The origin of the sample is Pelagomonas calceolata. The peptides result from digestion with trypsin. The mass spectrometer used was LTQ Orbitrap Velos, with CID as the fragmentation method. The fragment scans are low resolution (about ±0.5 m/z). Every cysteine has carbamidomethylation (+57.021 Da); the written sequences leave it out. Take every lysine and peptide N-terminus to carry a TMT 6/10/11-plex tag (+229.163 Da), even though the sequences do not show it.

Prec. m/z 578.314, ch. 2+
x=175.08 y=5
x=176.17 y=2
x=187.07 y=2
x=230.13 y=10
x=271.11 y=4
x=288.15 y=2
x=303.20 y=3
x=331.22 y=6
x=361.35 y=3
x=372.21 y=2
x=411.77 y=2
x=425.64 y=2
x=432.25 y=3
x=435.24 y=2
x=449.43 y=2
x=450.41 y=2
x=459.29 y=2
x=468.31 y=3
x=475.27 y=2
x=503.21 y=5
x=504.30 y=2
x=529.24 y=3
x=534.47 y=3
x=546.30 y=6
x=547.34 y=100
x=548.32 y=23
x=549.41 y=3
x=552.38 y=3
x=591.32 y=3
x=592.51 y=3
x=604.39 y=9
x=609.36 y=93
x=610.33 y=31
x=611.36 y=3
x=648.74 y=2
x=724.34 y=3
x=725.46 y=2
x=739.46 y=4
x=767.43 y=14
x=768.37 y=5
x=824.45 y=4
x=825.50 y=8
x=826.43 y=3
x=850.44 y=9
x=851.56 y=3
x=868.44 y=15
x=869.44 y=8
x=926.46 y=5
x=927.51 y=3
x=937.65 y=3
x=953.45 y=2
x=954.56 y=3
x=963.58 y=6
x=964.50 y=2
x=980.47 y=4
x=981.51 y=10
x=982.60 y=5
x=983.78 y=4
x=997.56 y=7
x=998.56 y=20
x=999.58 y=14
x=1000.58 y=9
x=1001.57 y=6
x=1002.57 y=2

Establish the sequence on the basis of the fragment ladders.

Taking the precursor at m/z 578.314 with its charge of 2+, we get a neutral mass of 1154.613 Da.

y ladder, read from the C-terminal end, beginning with water plus a proton (19.018):
y1 175.08: +156.06 = R
y2 288.15: +113.07 = L/I
y4 552.38: +264.23 = a gap that could be T + Y
y5 609.36: +56.98 = G
y6 724.34: +114.98 = D
y7 825.50: +101.16 = T
End of the y ladder to MH+: 330.12 = T with the terminal +229.16

b series from the N-terminal end, starting value H+ (1.007):
b1 331.22: +330.21 = T with the terminal +229.16
b2 432.25: +101.03 = T
b3 547.34: +115.09 = D
b4 604.39: +57.05 = G
b5 767.43: +163.04 = Y
b6 868.44: +101.01 = T
b7 981.51: +113.07 = L/I
The last b ion falls 156.10 short of MH+ minus water, which corresponds to R

The sequence assigned to this spectrum is TTDGYTLR, and its computed mass is 1154.613 Da. The ladders do not distinguish L from I.

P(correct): 0.99
Assignments: [(175.08, "y1"), (288.15, "y2"), (303.20, "a1"), (331.22, "b1"), (372.21, "y3-17"), (432.25, "b2"), (529.24, "b3-18"), (547.34, "b3"), (548.32, "b3 M+1"), (552.38, "y4"), (591.32, "y5-18"), (604.39, "b4"), (609.36, "y5"), (610.33, "y5 M+1"), (724.34, "y6"), (767.43, "b5"), (768.37, "b5 M+1"), (825.50, "y7"), (826.43, "y7 M+1"), (850.44, "b6-18"), (851.56, "b6-18 M+1"), (868.44, "b6"), (869.44, "b6 M+1"), (963.58, "b7-18"), (964.50, "b7-18 M+1"), (981.51, "b7"), (982.60, "b7 M+1")]